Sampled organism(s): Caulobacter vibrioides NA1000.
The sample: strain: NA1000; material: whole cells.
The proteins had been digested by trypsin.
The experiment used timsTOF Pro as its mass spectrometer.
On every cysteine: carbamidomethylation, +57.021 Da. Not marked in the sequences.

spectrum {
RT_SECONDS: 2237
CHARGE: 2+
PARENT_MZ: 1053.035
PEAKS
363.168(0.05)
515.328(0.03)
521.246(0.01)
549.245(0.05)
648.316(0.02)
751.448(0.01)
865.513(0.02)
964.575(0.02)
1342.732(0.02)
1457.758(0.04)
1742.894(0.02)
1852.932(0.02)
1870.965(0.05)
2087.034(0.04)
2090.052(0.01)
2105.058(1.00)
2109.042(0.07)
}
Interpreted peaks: 363.168 -> b3; 515.328 -> y4; 549.245 -> b4; 648.316 -> b5; 751.448 -> y6; 865.513 -> y7; 964.575 -> y8; 1342.732 -> y12; 1457.758 -> y13; 1742.894 -> y15; 1852.932 -> y16-H2O; 1870.965 -> y16; 2105.058 -> p
Likeliest peptide: AYQWVDGSAYVNHVQLVR
Assignment confidence: 0.99
Runners-up: none close
Molecular formula: C96H141N27O27
Theoretical neutral mass: 2104.0490 Da
Explained intensity: 91%
Bonds covered: 9 of 17
From protein: Fumarylacetoacetase superfamily protein (CCNA_02614, A0A0H3CB03)
Protein positions: 77-94
Taxon: Caulobacter vibrioides